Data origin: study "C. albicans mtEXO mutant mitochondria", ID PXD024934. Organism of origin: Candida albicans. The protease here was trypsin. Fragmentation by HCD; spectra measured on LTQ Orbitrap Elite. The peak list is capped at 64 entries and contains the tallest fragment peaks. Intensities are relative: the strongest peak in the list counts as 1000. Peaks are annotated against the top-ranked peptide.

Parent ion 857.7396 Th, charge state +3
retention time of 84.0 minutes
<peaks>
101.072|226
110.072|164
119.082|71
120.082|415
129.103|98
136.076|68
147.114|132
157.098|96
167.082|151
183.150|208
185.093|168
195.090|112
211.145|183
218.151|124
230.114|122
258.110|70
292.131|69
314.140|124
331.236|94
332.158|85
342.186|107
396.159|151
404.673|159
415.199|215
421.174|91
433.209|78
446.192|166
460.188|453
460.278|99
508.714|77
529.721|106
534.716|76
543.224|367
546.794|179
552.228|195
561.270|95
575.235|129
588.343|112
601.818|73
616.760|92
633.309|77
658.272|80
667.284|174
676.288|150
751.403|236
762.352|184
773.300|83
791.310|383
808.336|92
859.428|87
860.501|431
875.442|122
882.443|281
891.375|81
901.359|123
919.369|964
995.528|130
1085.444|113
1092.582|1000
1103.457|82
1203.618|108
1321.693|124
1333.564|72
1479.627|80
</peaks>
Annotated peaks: 147.114 = y1; 218.151 = y2; 331.236 = y3; 460.278 = y4; 588.343 = y5; 751.403 = y6; 882.443 = y7; 995.528 = y8; 1092.582 = y9; 546.794 = y9++; 1321.693 = y11; 195.090 = b2; 446.192 = b4; 575.235 = b5; 676.288 = b6; 791.310 = b7; 396.159 = b7++; 919.369 = b8; 460.188 = b8++; 508.714 = b9++; 1103.457 = b10; 552.228 = b10++; 1479.627 = b13; 129.103 = y1-H2O; 433.209 = y7-NH3++; 1203.618 = y10-NH3; 601.818 = y10-H2O++; 314.140 = b3-H2O; 658.272 = b6-H2O; 773.300 = b7-H2O; 901.359 = b8-H2O; 1085.444 = b10-H2O; 543.224 = b10-H2O++; 616.760 = b11-H2O++; 1333.564 = b12-H2O; 667.284 = b12-H2O++; 891.375 = a8; 157.098 = PS-CO internal; 167.082 = PS-H2O internal; 183.150 = PL-CO internal; 185.093 = PS internal; 211.145 = PL internal; 230.114 = TQ internal; 258.110 = QE internal; 292.131 = YQ internal; 342.186 = PLM internal; 421.174 = YQE internal; 561.270 = PSFTQ internal; 633.309 = PLMYQ internal; 762.352 = PLMYQE internal; 101.072 = Imm-Q; 110.072 = Imm-H; 120.082 = Imm-F; 136.076 = Imm-Y
First choice: HGHNETDQPSFTQPLMYQEIAK (prob. 99%)
Modified residues: none | Chemical formula: C112H167N31O37S | Mass error: +4.3 ppm | Matched intensity: 87% | Backbone bonds with an ion: 18 of 21 | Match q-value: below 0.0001 | Taxon: Candida albicans | Observed mass: 2570.197 Da